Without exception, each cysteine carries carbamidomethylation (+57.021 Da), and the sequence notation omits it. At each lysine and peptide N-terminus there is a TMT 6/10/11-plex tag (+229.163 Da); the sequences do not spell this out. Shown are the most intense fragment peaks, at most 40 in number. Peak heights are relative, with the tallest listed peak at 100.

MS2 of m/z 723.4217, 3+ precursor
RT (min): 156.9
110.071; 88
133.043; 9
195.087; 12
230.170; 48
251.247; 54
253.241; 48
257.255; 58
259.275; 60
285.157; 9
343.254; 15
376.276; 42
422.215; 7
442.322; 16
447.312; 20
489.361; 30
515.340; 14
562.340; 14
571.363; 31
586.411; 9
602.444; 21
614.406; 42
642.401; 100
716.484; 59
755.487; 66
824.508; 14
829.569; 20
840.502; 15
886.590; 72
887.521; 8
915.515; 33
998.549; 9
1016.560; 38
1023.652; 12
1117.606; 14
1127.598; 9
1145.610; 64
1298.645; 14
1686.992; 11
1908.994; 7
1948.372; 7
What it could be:
1. LVEALCTEHGINLLK: confident, 99%
Modifications: only the fixed ones
Chemical formula: C91[13C]8H168N22[15N]2O27S
Monoisotopic mass: 2167.2441 Da
Error: -0.4 ppm
Share of listed intensity explained: 72%
Bonds covered: 14 of 14
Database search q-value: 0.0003
Protein's organism: Mytilus galloprovincialis
Residues the ladder does not order: none
Assigned peaks: 376.276: y1 +K | 489.361: y2 +L | 602.444: y3 +L | 716.484: y4 +N | 829.569: y5 +I | 886.590: y6 +G | 1023.652: y7 +H | 343.254: b1 +L | 442.322: b2 +V | 571.363: b3 +E | 642.401: b4 +A | 755.487: b5 +L | 915.515: b6 +C | 1016.560: b7 +T | 1145.610: b8 +E | 998.549: b7-H2O | 1127.598: b8-H2O | 614.406: a4 | 887.521: a6 | 1117.606: a8 | 195.087: internal HG | 285.157: internal GIN | 422.215: internal HGIN | 110.071: immonium H | 133.043: immonium C(cam) | 230.170: intact tag

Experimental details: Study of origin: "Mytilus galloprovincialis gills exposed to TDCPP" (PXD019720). Origin (species): Mytilus galloprovincialis. The protease used was trypsin. What were the spectra measured on? LTQ Orbitrap Elite.